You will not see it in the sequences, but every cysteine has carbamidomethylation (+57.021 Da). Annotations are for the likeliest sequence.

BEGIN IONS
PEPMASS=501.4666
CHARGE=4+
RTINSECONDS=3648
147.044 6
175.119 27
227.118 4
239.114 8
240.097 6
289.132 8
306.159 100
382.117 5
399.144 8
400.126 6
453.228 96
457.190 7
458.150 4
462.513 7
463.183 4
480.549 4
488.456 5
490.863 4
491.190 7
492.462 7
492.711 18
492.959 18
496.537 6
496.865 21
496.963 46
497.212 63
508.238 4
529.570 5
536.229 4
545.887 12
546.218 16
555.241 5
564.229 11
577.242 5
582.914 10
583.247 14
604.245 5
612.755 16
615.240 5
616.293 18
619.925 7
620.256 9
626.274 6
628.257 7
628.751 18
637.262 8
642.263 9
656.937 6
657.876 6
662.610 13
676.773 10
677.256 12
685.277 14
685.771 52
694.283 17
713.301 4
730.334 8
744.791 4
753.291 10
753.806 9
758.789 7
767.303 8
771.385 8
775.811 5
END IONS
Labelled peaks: y1 = 175.12, y3^2+ = 227.12, b2-H2O = 239.11, b2-NH3 = 240.10, y2-NH3 = 289.13, y2 = 306.16, b3-H2O = 399.14, b3-NH3 = 400.13, y3 = 453.23, y11^3+ = 480.55, p-H2O^4+ = 496.96, p-NH3^4+ = 497.21, y12^3+ = 529.57, a4 = 536.23, b4-H2O = 546.22, y8^2+ = 555.24, b4 = 564.23, y13^3+ = 582.91, y13^3+ isotope = 583.25, y9-NH3^2+ = 604.25, y9^2+ = 612.76, y4 = 616.29, b10-H2O^2+ = 628.26, b10-NH3^2+ = 628.75, b10^2+ = 637.26, b11-H2O^2+ = 685.28, b11-NH3^2+ = 685.77, b11^2+ = 694.28, y5-NH3 = 713.30, y5 = 730.33, b12-NH3^2+ = 767.30, b12^2+ = 775.81
Interpretation: QQCFSKDIVENYFMR + a calcium ion in place of two protons (+37.947 Da) (site open) - 90%
Source protein: Transcription intermediary factor 1-beta (TRIM28, Q13263)
Species: Homo sapiens

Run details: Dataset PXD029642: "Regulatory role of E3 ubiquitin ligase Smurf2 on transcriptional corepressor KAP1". In terms of species, the sample is from Homo sapiens. Sample conditions: strain: HEK293T; material: cells; genotype: FLAG-KAP1 overexpression. Peptides were generated by digestion with trypsin. Fragmentation by HCD; spectra measured on Q Exactive.